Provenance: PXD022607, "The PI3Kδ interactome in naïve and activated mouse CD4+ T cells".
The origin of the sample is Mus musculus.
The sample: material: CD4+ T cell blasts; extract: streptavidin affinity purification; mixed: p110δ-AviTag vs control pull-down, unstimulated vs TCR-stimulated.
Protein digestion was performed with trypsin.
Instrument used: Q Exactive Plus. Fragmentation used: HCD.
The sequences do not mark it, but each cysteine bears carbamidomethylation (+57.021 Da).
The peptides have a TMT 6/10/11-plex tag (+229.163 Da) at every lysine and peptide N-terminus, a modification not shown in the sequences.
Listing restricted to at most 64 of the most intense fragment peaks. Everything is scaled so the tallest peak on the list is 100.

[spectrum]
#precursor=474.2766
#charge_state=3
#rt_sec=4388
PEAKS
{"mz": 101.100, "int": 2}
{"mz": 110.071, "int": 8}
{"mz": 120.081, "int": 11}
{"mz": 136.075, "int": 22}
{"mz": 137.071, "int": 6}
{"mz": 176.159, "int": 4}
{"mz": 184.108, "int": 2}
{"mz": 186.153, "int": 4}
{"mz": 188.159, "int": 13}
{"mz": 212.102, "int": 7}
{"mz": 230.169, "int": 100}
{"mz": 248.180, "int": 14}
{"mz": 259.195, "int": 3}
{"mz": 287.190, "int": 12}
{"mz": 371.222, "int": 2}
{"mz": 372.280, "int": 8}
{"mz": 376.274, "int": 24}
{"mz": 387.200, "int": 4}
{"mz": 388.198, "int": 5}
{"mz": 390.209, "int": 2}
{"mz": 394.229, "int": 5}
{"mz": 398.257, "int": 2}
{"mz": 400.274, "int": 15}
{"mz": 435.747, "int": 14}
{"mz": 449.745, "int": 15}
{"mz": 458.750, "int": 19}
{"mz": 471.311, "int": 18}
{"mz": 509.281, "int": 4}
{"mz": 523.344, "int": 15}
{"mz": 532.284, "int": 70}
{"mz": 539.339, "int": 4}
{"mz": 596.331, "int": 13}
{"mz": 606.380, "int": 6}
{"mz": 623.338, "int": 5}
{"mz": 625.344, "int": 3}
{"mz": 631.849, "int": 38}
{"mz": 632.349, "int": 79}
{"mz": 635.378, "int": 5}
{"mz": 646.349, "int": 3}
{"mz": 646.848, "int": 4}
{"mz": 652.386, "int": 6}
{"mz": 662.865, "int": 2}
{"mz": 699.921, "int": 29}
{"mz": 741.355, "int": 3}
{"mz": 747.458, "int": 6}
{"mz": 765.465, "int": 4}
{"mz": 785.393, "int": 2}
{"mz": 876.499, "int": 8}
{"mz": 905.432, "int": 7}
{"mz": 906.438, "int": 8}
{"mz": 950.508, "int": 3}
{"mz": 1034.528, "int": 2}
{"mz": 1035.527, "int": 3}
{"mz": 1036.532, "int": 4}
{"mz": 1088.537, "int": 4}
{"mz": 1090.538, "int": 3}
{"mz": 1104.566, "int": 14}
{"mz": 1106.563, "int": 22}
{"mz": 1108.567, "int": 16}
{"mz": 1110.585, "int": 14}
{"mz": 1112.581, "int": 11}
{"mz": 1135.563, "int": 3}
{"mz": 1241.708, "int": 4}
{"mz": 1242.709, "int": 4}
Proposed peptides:
  GIAYIEFK with a sodium ion in place of a proton (+21.982 Da) (unlocalised)	90%
Protein: Nucleolin (Ncl, P09405)
Assigned peaks:
230.17: cleaved tag
376.27: y(1)
136.08: Imm-Y
471.31: b(3)
400.27: b(2)
523.34: y(2)
287.19: b(1)
120.08: Imm-F
372.28: a(2)
747.46: b(5)
394.23: y(4)(2+)
259.20: a(1)
950.51: y(5)